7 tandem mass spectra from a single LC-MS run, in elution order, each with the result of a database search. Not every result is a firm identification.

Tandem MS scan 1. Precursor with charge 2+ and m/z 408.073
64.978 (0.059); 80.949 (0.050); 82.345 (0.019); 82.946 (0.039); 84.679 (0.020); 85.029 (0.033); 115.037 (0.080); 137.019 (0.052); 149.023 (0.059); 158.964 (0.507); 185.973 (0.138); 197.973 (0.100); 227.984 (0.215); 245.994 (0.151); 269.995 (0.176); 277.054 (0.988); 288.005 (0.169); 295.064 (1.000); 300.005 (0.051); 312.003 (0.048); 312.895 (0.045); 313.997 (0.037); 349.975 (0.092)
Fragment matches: none made
Likeliest peptide: no peptide assigned

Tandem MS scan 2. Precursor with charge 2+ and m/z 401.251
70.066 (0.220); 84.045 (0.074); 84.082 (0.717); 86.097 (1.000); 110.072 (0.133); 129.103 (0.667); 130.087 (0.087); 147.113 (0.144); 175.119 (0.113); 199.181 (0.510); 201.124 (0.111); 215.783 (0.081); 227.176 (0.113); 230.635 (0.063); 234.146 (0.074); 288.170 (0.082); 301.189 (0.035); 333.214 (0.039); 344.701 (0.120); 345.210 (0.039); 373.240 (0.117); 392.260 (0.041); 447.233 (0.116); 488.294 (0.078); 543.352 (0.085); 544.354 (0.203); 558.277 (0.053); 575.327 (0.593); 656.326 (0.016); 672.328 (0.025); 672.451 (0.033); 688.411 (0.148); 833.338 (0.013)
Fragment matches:
86.097: imm L/I
84.082: imm K-NH3
129.103: y_1-H2O
575.327: y_5
199.181: a_2
688.411: y_6
147.113: y_1
227.176: b_2
201.124: internal LS
130.087: y_1-NH3
288.170: y_5++
488.294: y_4
84.045: imm Q-NH3
Likeliest peptide: ILSGQRK
Certainty: moderate

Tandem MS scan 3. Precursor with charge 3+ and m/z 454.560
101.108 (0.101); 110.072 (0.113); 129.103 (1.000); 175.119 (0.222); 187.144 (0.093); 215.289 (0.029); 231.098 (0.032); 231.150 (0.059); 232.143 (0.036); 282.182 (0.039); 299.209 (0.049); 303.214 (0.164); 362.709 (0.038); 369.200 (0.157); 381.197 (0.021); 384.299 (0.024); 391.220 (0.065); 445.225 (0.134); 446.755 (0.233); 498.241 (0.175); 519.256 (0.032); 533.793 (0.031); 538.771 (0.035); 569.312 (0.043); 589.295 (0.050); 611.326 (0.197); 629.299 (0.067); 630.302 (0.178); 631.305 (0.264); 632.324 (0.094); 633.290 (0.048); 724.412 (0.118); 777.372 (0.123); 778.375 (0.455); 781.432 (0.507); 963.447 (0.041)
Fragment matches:
175.119: y_1
101.108: imm K
629.299: y_11-NH3++
589.295: y_10++
633.290: y_5
963.447: y_8
538.771: y_9++
519.256: y_4
381.197: y_6++
Likeliest peptide: SPTISDKNSQER
Certainty: high
Bonds covered: 7 of 11
Further peaks fit a co-eluting peptide: KGLLEHGR, charge 2, m/z 455.27; its peaks: y_2 232.143, b_3 299.209, y_3 369.200, y_4 498.241, y_5 611.326, y_6 724.412, y_7 781.432

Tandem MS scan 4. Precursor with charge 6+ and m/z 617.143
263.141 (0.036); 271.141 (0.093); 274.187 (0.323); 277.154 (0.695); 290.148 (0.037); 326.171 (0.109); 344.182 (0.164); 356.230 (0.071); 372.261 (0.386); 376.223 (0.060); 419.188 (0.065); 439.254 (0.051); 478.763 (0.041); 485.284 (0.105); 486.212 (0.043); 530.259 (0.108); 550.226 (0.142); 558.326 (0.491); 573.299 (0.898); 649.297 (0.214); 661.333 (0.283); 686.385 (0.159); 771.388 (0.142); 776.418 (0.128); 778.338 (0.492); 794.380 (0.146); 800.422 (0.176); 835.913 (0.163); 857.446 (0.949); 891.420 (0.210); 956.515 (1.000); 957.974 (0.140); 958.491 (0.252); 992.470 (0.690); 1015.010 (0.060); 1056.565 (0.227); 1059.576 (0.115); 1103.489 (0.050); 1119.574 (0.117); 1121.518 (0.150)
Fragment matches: none made
Likeliest peptide: none found
Part of the spectrum fits: IYVGNLPSDVR, charge 2, m/z 616.84; its peaks: y_2 274.187, b_2 277.154, b_3 376.223, y_5 573.299, y_6 686.385, y_7 800.422, y_8 857.446, y_9 956.515, y_10 1119.574

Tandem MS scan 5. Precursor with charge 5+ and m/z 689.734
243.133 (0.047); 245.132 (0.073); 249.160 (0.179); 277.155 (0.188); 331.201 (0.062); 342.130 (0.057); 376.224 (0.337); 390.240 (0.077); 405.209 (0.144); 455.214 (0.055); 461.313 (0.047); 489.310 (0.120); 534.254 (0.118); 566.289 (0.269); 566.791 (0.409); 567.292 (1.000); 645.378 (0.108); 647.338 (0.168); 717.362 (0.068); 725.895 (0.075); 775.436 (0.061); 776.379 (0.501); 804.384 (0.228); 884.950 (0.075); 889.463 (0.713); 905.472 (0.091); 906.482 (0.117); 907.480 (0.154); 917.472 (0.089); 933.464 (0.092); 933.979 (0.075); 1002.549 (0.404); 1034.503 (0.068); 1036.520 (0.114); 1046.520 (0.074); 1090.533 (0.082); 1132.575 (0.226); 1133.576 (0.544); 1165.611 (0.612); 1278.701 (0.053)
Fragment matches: none made
Likeliest peptide: no peptide assigned

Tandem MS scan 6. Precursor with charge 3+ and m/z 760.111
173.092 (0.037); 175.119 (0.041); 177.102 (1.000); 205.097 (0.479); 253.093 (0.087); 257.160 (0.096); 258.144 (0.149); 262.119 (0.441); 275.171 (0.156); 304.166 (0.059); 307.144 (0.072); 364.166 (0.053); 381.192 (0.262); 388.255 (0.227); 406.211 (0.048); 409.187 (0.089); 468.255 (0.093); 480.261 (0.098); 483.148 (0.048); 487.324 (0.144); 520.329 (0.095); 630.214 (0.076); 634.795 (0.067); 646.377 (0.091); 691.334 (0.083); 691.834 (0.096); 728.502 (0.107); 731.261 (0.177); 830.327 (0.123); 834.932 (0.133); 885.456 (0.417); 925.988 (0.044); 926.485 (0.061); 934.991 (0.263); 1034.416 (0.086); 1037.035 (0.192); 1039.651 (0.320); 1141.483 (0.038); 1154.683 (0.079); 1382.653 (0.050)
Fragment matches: none made
Likeliest peptide: none found

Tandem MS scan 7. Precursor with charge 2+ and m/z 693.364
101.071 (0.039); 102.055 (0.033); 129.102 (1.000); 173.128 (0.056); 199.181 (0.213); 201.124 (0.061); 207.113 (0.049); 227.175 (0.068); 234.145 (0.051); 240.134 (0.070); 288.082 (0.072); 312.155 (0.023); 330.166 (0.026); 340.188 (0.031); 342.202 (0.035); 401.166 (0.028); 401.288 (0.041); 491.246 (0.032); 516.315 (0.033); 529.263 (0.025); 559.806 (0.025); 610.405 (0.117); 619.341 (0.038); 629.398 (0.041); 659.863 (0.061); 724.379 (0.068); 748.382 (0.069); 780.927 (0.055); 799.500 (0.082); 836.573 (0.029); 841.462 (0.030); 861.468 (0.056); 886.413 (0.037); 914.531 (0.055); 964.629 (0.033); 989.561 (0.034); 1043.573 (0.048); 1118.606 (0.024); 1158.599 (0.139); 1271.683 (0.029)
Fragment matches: none made
Likeliest peptide: no reliable match

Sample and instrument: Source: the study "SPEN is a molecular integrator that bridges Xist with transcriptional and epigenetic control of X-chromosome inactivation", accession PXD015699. The origin of the sample is Mus musculus. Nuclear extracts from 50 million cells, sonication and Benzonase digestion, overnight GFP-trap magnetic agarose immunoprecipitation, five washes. Experimental condition: material: nuclear extract; extract: GFP-trap immunoprecipitate. Protease used: trypsin. Acquisition details: instrument Q Exactive HF-X, fragmentation HCD.